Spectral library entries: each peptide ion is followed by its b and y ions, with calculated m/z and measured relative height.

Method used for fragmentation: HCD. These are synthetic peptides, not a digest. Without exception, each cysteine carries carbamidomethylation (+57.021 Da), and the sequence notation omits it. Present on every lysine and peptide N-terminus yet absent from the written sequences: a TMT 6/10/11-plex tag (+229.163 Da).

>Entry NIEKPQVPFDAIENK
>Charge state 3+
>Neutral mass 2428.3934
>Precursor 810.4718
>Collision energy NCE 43
m/z	rel_int	ion
344.213	0.62	b1
376.276	0.39	y1
457.297	0.29	b2
472.302	0.53	b4²⁺
490.319	0.45	y2
520.829	0.10	b5²⁺
584.858	1.00	b6²⁺
586.340	0.54	b3
619.361	0.48	y3
634.392	0.21	b7²⁺
732.445	0.16	y4
756.453	0.04	b9²⁺
803.482	0.33	y5
813.966	0.19	b10²⁺
849.485	0.04	b11²⁺
918.509	0.13	y6
943.598	0.20	b4
1065.578	0.09	y7
1162.631	0.30	y8
1168.709	0.08	b6
1486.810	0.06	y11
END

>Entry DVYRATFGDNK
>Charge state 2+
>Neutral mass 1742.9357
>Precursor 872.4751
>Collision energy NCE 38
m/z	rel_int	ion
345.197	0.32	b1
376.276	0.37	y1
444.266	0.16	b2
490.319	0.92	y2
569.314	0.05	y8²⁺
605.346	0.05	y3
607.329	0.12	b3
627.819	0.25	b9²⁺
650.846	0.05	y9²⁺
662.367	0.15	y4
700.380	1.00	y10²⁺
763.430	0.17	b4
809.435	0.13	y5
834.467	0.03	b5
935.515	0.03	b6
981.520	0.19	y7
1254.632	0.63	b9
1368.675	0.06	b10
1399.753	0.05	y10
END

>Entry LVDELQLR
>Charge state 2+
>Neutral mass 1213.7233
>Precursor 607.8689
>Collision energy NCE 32
m/z	rel_int	ion
175.119	0.50	y1
343.254	0.40	b1
442.323	0.20	b2
529.346	0.40	y4
557.350	0.90	b3
658.388	1.00	y5
686.392	0.70	b4
773.415	0.20	y6
799.476	0.40	b5
872.484	0.50	y7
927.535	0.50	b6
1040.619	0.20	b7
END

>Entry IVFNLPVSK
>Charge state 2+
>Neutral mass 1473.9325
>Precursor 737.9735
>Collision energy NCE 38
m/z	rel_int	ion
330.218	0.02	y4²⁺
343.254	1.00	b1
376.276	0.25	y1
442.323	0.53	b2
463.308	0.35	y2
562.376	0.05	y3
589.391	0.18	b3
659.429	0.75	y4
703.434	0.39	b4
772.513	0.11	y5
816.518	0.21	b5
886.556	0.08	y6
1012.639	0.02	b7
1033.624	0.11	y7
1132.693	0.08	y8
END

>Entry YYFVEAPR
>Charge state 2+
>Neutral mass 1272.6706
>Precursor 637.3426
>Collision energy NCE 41
m/z	rel_int	ion
175.119	0.67	y1
272.172	0.40	y2
343.209	0.60	y3
393.234	0.58	b1
472.251	0.12	y4
556.297	0.71	b2
571.320	0.08	y5
703.365	1.00	b3
718.388	0.14	y6
802.434	0.47	b4
881.452	0.18	y7
931.476	0.44	b5
END

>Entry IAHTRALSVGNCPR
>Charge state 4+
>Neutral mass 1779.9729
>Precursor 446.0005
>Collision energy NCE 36
m/z	rel_int	ion
136.589	0.03	y2²⁺
175.119	0.70	y1
216.605	0.03	y3²⁺
270.171	0.06	b5³⁺
272.172	0.63	y2
276.179	0.06	b3²⁺
293.850	0.03	b6³⁺
331.545	0.08	b7³⁺
343.254	0.17	b1
360.556	0.16	b8³⁺
377.201	0.06	y10³⁺
404.753	0.20	b5²⁺
414.291	0.28	b2
432.202	0.40	y3
440.272	0.19	b6²⁺
496.814	0.43	b7²⁺
540.330	1.00	b8²⁺
546.245	0.34	y4
551.350	0.03	b3
589.864	0.09	b9²⁺
603.267	0.93	y5
615.822	0.07	y11²⁺
618.375	0.30	b10²⁺
675.396	0.17	b11²⁺
702.335	0.08	y6
END

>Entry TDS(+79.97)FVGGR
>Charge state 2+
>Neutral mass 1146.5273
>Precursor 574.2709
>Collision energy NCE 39
m/z	rel_int	ion
175.119	0.87	y1
232.140	0.20	y2
289.162	0.58	y3
331.218	0.23	b1
388.230	0.27	y4
446.245	1.00	b2
535.299	0.46	y5
END

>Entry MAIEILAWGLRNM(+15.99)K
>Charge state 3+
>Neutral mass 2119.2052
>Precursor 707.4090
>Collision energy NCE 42
m/z	rel_int	ion
361.211	0.59	b1
376.276	0.51	y1
432.248	0.62	b2
545.332	0.35	b3
667.384	0.05	y9²⁺
674.374	1.00	b4
742.436	0.16	b11²⁺
787.459	0.65	b5
799.458	0.08	b12²⁺
900.543	0.35	b6
971.580	0.41	b7
1157.659	0.05	b8
1744.944	0.05	b13
END

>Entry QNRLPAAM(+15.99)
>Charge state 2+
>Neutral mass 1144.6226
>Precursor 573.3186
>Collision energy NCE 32
m/z	rel_int	ion
166.053	0.40	y1
237.090	0.20	y2
405.180	0.20	y4
455.277	0.40	b6²⁺
490.796	1.00	b7²⁺
END

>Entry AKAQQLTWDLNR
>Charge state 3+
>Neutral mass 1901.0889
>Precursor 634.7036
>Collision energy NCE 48
m/z	rel_int	ion
175.119	0.87	y1
289.162	0.14	y2
301.207	0.31	b1
329.736	0.16	b2²⁺
365.255	0.24	b3²⁺
402.246	1.00	y3
429.284	0.58	b4²⁺
493.313	0.53	b5²⁺
517.273	0.12	y4
549.855	0.11	b6²⁺
600.379	0.06	b7²⁺
658.465	0.07	b2
703.352	0.07	y5
729.502	0.04	b3
750.932	0.02	b9²⁺
804.400	0.07	y6
857.561	0.05	b4
917.484	0.04	y7
985.620	0.03	b5
1173.601	0.01	y9
1244.638	0.01	y10
END

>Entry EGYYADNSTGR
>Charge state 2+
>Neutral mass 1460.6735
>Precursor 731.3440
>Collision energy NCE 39
m/z	rel_int	ion
175.119	0.29	y1
232.140	0.10	y2
333.188	0.08	y3
359.213	0.37	b1
416.234	0.19	b2
420.220	0.08	y4
534.263	1.00	y5
579.298	0.28	b3
649.290	0.05	y6
720.327	0.07	y7
742.361	0.23	b4
813.398	0.12	b5
883.390	0.08	y8
928.425	0.36	b6
1042.468	0.07	b7
1046.454	0.03	y9
1103.475	0.16	y10
1129.500	0.03	b8
1230.548	0.01	b9
1287.569	0.04	b10
END

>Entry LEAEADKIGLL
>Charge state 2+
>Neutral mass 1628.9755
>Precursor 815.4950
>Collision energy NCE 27
m/z	rel_int	ion
245.186	0.05	y2
302.207	0.05	y3
343.254	0.13	b1
472.297	0.13	b2
543.334	0.05	b3
608.353	0.14	b7²⁺
664.895	0.47	b8²⁺
672.377	0.12	b4
693.406	0.32	b9²⁺
743.414	0.04	b5
749.948	1.00	b10²⁺
772.549	0.34	y5
858.441	0.35	b6
887.576	0.03	y6
958.613	0.06	y7
1087.656	0.03	y8
1158.693	0.08	y9
1287.736	0.06	y10
END

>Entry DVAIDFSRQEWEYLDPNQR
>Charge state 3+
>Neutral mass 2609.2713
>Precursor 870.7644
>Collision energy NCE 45
m/z	rel_int	ion
175.119	0.23	y1
303.178	0.06	y2
345.197	0.37	b1
417.220	0.02	y3
444.266	0.18	b2
514.273	1.00	y4
515.303	0.31	b3
567.311	0.02	b8²⁺
628.387	0.10	b4
695.862	0.04	b10²⁺
742.384	0.02	y6
743.414	0.32	b5
788.901	0.02	b11²⁺
853.423	0.05	b12²⁺
890.482	0.05	b6
905.448	0.02	y7
934.954	0.01	b13²⁺
977.514	0.03	b7
1034.490	0.01	y8
1220.569	0.01	y9
END